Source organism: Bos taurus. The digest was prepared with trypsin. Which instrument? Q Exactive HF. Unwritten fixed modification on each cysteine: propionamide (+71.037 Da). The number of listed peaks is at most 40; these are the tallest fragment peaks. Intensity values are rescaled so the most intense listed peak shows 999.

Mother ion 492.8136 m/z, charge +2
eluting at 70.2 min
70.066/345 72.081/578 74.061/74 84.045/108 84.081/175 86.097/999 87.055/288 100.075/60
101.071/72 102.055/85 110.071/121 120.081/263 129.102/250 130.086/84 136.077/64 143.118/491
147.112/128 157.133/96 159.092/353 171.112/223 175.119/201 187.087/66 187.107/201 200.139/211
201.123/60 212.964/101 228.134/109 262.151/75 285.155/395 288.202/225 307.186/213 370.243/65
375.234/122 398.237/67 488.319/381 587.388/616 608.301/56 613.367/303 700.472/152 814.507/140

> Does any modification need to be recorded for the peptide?
No modification to report.

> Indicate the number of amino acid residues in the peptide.
Residues: 9.

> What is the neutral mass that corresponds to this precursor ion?
The m/z less the proton mass (1.00728), all multiplied by 2, is 983.613 Da.

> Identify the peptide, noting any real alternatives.
GLNIVLISR (99%)

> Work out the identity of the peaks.
* 72.081 = imm V
* 86.097 = imm L/I
* 87.055 = imm N
* 143.118 = a_2
* 171.112 = b_2
* 175.119 = y_1
* 200.139 = internal-LN-28
* 201.123 = internal-IS
* 228.134 = internal-LN
* 262.151 = y_2
* 285.155 = b_3
* 370.243 = a_4
* 375.234 = y_3
* 398.237 = b_4
* 488.319 = y_4
* 587.388 = y_5
* 700.472 = y_6
* 814.507 = y_7